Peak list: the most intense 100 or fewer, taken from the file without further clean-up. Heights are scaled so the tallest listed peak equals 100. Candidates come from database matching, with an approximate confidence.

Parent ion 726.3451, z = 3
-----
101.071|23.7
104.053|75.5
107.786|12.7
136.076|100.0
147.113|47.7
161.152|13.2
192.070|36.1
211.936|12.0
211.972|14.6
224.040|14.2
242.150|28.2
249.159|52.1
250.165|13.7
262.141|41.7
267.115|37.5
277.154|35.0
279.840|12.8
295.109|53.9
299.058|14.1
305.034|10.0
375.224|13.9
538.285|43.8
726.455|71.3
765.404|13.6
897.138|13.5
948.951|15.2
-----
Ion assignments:
147.113  y1
262.141  y2
375.224  y3
538.285  y4
765.404  y6
295.109  b2
267.115  a2
242.150  internal-LQ
249.159  internal-YL-CO
277.154  internal-YL
101.071  imm. Q
104.053  imm. M
136.076  imm. Y
Best candidate: MYLQEYINDQNQVYLDK
Certainty: highly likely, 90%
Also possible: nothing close
Modified residues: none; Formula: C97H145N23O32S; Calculated monoisotopic mass: 2176.0147 Da; Matched intensity: 69%; Source protein: Poly(glycerol-phosphate) alpha-glucosyltransferase (tagE, P13484); Organism: Bacillus subtilis; Neutral mass: 2176.013 Da; Order not shown by the fragments: M1-Y2, L3-N11, Q12-V13

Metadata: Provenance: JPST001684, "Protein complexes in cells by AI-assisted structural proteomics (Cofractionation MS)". organism=Bacillus subtilis subsp. subtilis str. 168. Sample conditions: strain: 168. The proteins were cleaved with trypsin. Measured on Q Exactive.